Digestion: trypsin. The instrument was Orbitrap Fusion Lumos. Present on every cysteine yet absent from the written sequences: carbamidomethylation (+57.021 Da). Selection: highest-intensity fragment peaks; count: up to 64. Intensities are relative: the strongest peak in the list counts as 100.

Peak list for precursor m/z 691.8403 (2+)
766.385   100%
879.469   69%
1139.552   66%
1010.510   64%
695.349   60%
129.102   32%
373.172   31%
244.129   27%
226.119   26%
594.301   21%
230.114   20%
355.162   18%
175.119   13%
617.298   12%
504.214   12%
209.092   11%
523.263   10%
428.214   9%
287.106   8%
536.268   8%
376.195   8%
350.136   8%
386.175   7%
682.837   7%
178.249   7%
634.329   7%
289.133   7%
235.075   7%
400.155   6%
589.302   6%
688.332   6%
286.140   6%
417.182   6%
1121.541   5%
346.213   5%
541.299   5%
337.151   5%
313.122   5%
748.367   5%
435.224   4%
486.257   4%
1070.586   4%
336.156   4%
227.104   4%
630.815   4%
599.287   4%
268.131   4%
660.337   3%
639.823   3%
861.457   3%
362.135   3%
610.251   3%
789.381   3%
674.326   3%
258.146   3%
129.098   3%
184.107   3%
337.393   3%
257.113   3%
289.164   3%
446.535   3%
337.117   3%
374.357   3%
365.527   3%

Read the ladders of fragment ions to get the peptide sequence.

Converting the precursor at m/z 691.8403 (2+) to neutral mass gives 1381.666 Da.

In the y series, reading runs from the C-terminus and begins at water plus a proton (19.018):
y1 175.119: +156.101 = R
y2 289.164: +114.045 = N
y3 376.195: +87.031 = S
y4 523.263: +147.068 = F
y5 594.301: +71.038 = A
y6 695.349: +101.048 = T
y7 766.385: +71.036 = A
y8 879.469: +113.084 = L/I
y9 1010.510: +131.041 = M
y10 1139.552: +129.042 = E
MH+ exceeds the last y ion by 243.12, corresponding to a gap, perhaps D + K, or R + S

b ladder, starting at 1.007 for a proton, read from the N-terminus:
b2 244.129: +243.122 = a gap, perhaps D + K, or R + S
b3 373.172: +129.043 = E
b4 504.214: +131.042 = M
b5 617.298: +113.084 = L/I
b6 688.332: +71.034 = A
b7 789.381: +101.049 = T

So far the sequence reads [243.122 Da]EMLATAFSNR, with masses in place of the unread parts. Each L may be isoleucine.

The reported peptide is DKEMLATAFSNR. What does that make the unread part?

243.122 = DK (calculated 243.122)
Whole peptide: calculated 1381.666 Da, measured 1381.666.

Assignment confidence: 99%
Fragment ions: 175.12 is y1 | 289.16 is y2 | 376.20 is y3 | 523.26 is y4 | 594.30 is y5 | 695.35 is y6 | 766.39 is y7 | 879.47 is y8 | 1010.51 is y9 | 1139.55 is y10 | 634.33 is y11++ | 244.13 is b2 | 373.17 is b3 | 504.21 is b4 | 617.30 is b5 | 688.33 is b6 | 789.38 is b7 | 861.46 is y8-H2O | 1121.54 is y10-H2O | 226.12 is b2-H2O | 227.10 is b2-NH3 | 355.16 is b3-H2O | 599.29 is b5-H2O | 336.16 is b6-NH3++ | 589.30 is a5 | 660.34 is a6 | 682.84 is precursor-H2O++ | 258.15 is internal KE